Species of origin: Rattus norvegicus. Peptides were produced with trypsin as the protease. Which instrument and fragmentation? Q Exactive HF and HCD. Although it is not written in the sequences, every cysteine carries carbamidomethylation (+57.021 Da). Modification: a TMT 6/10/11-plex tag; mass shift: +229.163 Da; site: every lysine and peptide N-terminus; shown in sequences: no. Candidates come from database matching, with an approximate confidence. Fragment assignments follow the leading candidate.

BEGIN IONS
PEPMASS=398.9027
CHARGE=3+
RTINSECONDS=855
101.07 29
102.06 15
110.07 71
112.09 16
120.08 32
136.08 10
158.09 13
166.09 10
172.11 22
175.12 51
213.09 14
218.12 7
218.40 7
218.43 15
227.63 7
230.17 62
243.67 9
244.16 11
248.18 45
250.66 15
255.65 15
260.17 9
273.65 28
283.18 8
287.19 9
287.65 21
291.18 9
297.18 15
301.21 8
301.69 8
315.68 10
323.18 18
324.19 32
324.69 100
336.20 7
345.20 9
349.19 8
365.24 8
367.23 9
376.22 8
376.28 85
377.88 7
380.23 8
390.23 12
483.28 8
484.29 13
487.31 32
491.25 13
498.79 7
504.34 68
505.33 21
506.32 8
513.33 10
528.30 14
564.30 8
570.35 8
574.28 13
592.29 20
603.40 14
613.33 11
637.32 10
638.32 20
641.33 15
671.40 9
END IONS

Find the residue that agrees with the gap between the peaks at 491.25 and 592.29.
Measured gap 101.04 versus residue mass 101.05: a match to threonine (T).

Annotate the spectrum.
y1 +K at 376.28, y2 +Q at 504.34, y3 +V at 603.40, b1 +G at 287.19, b3 +M[+15.9949]G at 491.25, b4 +T at 592.29, y2-NH3 at 487.31, y2-NH3++ at 244.16, b4-CH4SO at 528.30, b4-H2O at 574.28, Q immonium at 101.07, cleaved tag at 230.17

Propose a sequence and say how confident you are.
GM[+15.9949]GTVQK (confidence 99%)